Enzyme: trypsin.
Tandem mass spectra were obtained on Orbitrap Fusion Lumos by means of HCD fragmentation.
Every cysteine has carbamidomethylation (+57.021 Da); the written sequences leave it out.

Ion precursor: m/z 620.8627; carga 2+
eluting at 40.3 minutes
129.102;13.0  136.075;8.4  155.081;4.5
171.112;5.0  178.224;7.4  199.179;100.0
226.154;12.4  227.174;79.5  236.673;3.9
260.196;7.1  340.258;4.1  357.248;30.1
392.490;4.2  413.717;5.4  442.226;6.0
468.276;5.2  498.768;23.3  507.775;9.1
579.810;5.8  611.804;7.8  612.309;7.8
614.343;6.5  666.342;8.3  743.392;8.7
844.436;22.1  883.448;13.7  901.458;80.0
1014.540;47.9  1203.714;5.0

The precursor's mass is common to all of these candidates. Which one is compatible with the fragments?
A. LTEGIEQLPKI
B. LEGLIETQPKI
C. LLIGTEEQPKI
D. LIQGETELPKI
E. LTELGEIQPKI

(C)
Matches (b and y ions) = 2 for A, 2 for B, 10 for C, 5 for D and 2 for E.

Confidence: 99%
What each peak is: 171.11 internal IG | 199.18 a2 | 226.15 internal PK | 227.17 b2 | 260.20 y2 | 340.26 b3 | 357.25 y3 | 413.72 y7-H2O 2+ | 442.23 y8-H2O 2+ | 468.28 y4-NH3 | 498.77 y9-H2O 2+ | 507.78 y9 2+ | 614.34 y5 | 743.39 y6 | 844.44 y7 | 883.45 y8-H2O | 901.46 y8 | 1014.54 y9